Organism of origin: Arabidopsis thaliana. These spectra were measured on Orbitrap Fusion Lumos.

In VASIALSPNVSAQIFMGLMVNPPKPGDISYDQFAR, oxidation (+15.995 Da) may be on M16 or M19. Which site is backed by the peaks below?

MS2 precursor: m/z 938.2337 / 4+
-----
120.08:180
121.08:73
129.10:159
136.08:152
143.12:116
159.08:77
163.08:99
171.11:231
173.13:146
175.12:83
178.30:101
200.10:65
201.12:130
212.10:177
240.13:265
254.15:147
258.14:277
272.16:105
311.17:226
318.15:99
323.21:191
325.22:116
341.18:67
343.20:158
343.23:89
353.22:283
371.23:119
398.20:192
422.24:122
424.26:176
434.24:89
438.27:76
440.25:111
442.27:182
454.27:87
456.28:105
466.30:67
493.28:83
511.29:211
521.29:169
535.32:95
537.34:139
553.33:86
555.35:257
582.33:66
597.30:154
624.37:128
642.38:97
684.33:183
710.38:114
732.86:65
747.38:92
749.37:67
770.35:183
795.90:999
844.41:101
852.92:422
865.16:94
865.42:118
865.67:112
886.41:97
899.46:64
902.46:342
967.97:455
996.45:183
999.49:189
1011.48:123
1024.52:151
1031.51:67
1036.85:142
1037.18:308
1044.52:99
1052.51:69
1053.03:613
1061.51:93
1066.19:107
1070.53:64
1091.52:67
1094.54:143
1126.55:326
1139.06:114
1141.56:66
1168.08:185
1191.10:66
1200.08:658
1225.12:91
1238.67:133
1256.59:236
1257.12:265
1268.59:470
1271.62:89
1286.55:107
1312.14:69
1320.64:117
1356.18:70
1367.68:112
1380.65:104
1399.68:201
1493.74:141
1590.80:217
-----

Placement on M16 fits y17(2+) at 967.97, y18(2+) at 1024.52 and y19(2+) at 1053.03; placement on M19 does not. Modified at M16: VASIALSPNVSAQIFM[Oxidation]GLMVNPPKPGDISYDQFAR.

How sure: near certain
Assigned peaks: 175.12 is y1 +R, 521.29 is y4 +QFA, 886.41 is y7 +SYD, 999.49 is y8 +I, 1268.59 is y11 +PGD, 1493.74 is y13 +PK, 747.38 is y13(2+), 1590.80 is y14 +P, 795.90 is y14(2+), 852.92 is y15(2+) +N, 902.46 is y16(2+) +V, 967.97 is y17(2+) +M, 1024.52 is y18(2+) +L, 1053.03 is y19(2+) +G, 1126.55 is y20(2+) +M[Oxidation], 1200.08 is y21(2+) +F, 1320.64 is y23(2+) +QI, 1356.18 is y24(2+) +A, 1399.68 is y25(2+) +S, 1036.85 is y28(3+) +PNV, 171.11 is b2 +VA, 258.14 is b3 +S, 371.23 is b4 +I, 442.27 is b5 +A, 555.35 is b6 +L, 642.38 is b7 +S, 1238.67 is b13, 844.41 is y15-NH3(2+), 1044.52 is y19-NH3(2+), 1094.54 is y20-CH4SO(2+), 1168.08 is y21-CH4SO(2+), 1312.14 is y23-NH3(2+), 1367.68 is y25-CH4SO(2+), 240.13 is b3-H2O, 353.22 is b4-H2O, 424.26 is b5-H2O, 537.34 is b6-H2O, 624.37 is b7-H2O, 143.12 is a2, 343.23 is a4, 159.08 is int(AS), 173.13 is int(SI-CO), 200.10 is int(AQ), 201.12 is int(SI), 212.10 is int(PN), 254.15 is int(ASI-H2O), 272.16 is int(ASI), 311.17 is int(PNV), 318.15 is int(M[Oxidation]GL), 323.21 is int(PPK), 343.20 is int(ASIA), 398.20 is int(SPNV), 597.30 is int(PNVSAQ), 120.08 is Imm-F, 136.08 is Imm-Y, 1037.18 is y28(3+) iso1